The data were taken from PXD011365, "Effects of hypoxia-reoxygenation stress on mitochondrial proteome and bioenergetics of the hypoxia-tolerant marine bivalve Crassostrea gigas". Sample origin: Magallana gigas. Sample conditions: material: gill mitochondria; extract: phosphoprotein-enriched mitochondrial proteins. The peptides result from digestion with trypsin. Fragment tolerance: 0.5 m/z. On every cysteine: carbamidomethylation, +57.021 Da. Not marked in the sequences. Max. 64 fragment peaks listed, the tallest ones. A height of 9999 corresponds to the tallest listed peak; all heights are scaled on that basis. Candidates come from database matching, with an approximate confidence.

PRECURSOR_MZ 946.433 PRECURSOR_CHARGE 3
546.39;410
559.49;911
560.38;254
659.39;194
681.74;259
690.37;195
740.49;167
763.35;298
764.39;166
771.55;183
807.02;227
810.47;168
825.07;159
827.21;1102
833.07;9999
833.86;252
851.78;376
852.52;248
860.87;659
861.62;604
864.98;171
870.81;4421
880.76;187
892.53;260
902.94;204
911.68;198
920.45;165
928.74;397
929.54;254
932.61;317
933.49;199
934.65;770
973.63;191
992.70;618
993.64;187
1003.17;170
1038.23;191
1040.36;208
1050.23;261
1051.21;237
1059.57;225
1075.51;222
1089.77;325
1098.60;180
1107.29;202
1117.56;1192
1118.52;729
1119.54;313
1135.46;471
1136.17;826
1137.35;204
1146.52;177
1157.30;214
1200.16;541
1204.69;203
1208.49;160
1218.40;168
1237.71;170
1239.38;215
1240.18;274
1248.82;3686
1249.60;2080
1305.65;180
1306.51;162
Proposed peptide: LDLPEGNDGWQAHDATPQEASEGIMR
Confidence: 99%
Formula: C119H181N35O44S
Calculated mass: 2836.2722 Da
Explained intensity: 62%
Cleavages seen: 10 of 25
From protein: Protein-glutamine gamma-glutamyltransferase K (CGI_10001021, K1QEF9)
Residues: 200-225
Species: Magallana gigas
Neutral mass: 2836.277 Da
Labelled peaks: 763.35 y7; 892.53 y8; 1117.56 y10; 559.49 y10^2; 807.02 y15^2; 992.70 y18^2; 1050.23 y19^2; 1107.29 y20^2; 1135.46 y21^2; 1200.16 y22^2; 1248.82 y23^2; 833.07 y23^3; 860.87 b16^2; 870.81 y16^2 or y24^3; 764.39 y7 isotope; 1118.52 y10 isotope